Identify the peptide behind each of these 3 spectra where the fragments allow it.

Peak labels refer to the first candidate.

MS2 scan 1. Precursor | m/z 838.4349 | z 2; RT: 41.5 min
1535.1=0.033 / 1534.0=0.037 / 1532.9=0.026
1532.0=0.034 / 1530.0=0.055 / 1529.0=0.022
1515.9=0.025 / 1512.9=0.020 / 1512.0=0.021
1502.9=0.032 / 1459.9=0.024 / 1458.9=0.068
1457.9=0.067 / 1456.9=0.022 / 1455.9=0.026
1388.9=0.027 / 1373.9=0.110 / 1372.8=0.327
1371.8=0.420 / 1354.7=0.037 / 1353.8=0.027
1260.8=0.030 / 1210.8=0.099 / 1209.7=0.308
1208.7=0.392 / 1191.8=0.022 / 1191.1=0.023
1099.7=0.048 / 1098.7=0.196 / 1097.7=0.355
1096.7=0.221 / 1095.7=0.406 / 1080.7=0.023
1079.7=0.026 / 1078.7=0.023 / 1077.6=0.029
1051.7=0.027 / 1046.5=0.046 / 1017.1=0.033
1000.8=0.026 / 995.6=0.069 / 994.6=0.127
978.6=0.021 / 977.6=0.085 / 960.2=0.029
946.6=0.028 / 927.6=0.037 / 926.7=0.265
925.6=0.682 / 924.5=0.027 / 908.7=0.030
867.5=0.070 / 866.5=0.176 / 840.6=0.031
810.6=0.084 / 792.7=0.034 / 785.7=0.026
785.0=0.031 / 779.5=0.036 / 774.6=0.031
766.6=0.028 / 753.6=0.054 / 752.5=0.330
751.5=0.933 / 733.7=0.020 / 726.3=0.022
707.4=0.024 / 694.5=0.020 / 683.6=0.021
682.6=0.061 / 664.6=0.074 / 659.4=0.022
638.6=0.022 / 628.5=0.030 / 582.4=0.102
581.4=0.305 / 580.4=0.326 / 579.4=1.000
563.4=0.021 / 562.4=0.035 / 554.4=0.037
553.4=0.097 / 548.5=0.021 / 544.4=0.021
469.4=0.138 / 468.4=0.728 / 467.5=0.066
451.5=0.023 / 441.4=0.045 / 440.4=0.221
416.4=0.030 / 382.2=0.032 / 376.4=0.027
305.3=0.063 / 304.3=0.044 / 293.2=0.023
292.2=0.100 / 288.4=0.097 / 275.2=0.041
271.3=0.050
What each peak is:
271.3: y_2-NH3
288.4: y_2
416.4: y_3
440.4: a_1
468.4: b_1
469.4: b_1 isotope
553.4: a_2
562.4: y_4-NH3
579.4: y_4
580.4: y_4 isotope
664.6: b_3-H2O
682.6: b_3
683.6: b_3 isotope
694.5: y_5
751.5: y_6
752.5: y_6 isotope
810.6: b_4
866.5: y_7
867.5: y_7 isotope
908.7: b_5-NH3
925.6: b_5
926.7: b_5 isotope
977.6: y_8-NH3
978.6: y_8-NH3 isotope
994.6: y_8
995.6: y_8 isotope
1077.6: y_9-H2O
1079.7: b_7-H2O
1095.7: y_9
1096.7: y_9 isotope
1097.7: b_7
1098.7: b_7 isotope
1208.7: y_10
1209.7: y_10 isotope
1260.8: b_8
1388.9: b_9
Assignment: [+304.2054]-YITQN[+0.9840]GDYQLR
How sure: confident, 99%
Theoretical neutral mass: 1674.8520 Da | Observed mass: 1674.855 Da | Residues the ladder does not order: L10-R11

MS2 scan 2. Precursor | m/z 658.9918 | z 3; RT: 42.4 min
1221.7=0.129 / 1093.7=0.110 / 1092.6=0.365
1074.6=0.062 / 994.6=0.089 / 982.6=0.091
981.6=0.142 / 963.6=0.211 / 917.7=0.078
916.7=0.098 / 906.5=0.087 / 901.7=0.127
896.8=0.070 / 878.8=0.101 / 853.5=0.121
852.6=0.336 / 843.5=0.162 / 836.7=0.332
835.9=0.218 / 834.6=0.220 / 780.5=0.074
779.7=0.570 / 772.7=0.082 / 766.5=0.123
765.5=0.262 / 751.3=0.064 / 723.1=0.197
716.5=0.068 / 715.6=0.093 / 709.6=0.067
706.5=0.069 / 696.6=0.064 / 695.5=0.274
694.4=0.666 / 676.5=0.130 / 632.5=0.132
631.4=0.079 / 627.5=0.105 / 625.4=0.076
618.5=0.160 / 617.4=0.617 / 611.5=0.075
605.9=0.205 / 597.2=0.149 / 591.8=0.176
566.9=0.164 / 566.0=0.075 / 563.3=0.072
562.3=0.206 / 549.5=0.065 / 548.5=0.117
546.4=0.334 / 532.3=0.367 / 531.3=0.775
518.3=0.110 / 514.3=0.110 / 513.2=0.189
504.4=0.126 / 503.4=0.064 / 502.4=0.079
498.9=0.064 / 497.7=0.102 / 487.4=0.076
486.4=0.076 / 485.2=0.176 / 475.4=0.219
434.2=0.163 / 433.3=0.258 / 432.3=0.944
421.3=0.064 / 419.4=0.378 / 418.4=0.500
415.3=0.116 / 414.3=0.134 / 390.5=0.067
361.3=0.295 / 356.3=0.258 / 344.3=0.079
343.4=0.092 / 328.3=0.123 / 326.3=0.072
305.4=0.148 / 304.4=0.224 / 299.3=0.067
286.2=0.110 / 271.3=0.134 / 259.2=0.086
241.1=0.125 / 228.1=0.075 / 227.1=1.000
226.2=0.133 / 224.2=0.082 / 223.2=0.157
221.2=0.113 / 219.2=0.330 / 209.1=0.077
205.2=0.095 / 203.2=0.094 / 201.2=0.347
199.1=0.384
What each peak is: none
Assignment: unknown
Observed mass: 1973.954 Da

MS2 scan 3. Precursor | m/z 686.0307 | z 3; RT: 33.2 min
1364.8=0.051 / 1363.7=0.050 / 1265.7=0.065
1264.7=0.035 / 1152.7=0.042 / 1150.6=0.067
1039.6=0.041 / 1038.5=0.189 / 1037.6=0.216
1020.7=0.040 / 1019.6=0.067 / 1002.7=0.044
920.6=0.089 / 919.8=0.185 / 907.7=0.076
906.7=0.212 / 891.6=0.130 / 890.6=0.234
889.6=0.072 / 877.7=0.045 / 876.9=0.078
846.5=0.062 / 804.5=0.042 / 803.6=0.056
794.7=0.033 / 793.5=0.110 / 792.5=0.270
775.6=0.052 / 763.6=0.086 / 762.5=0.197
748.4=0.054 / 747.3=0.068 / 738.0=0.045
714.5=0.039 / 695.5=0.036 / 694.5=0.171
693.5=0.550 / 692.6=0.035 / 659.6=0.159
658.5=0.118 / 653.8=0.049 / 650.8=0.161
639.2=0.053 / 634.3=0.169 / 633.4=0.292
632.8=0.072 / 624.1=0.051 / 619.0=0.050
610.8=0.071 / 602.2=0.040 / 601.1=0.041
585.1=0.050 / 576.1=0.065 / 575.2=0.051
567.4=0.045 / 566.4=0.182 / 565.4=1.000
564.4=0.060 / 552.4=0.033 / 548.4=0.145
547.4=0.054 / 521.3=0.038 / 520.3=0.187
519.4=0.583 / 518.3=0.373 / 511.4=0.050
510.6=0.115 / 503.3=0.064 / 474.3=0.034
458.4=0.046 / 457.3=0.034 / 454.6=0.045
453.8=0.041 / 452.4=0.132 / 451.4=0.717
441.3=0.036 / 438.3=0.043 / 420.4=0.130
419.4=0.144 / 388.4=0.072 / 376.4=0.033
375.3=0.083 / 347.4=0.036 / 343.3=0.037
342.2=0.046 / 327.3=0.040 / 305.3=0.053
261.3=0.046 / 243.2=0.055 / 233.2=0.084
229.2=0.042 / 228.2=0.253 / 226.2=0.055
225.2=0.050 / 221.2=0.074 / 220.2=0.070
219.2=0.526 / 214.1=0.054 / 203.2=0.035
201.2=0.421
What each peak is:
451.4: y_1
452.4: y_1 isotope
510.6: y_6^2 or b_6-H2O^2
519.4: b_6^2
547.4: y_2-H2O
548.4: y_2-NH3
565.4: y_2
566.4: y_2 isotope
693.5: y_3
694.5: y_3 isotope
762.5: y_10^2
775.6: y_4-NH3
792.5: y_4
793.5: y_4 isotope
906.7: y_5
907.7: y_5 isotope
1037.6: b_6
1150.6: b_7
1264.7: b_8
1363.7: b_9
1364.8: b_9 isotope
Assignment: [+304.2054]-EVDEQ[+0.9840]MLNVQNK[+304.2054]
How sure: leaning, 75%
Close rivals: [+304.2054]-EVDEQMLN[+0.9840]VQNK[+304.2054] (doubtful, 15%)
Same sequence; the site is what is uncertain.
Observed mass: 2055.070 Da

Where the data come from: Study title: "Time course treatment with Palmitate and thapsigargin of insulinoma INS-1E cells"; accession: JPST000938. Sample from Rattus rattus. Sample details: material: INS-1E insulinoma cells; strain: INS-1E. The digestion used trypsin. Fragmentation: CID; instrument: LTQ Orbitrap Velos. Expect fragment mass errors of up to 0.5 m/z.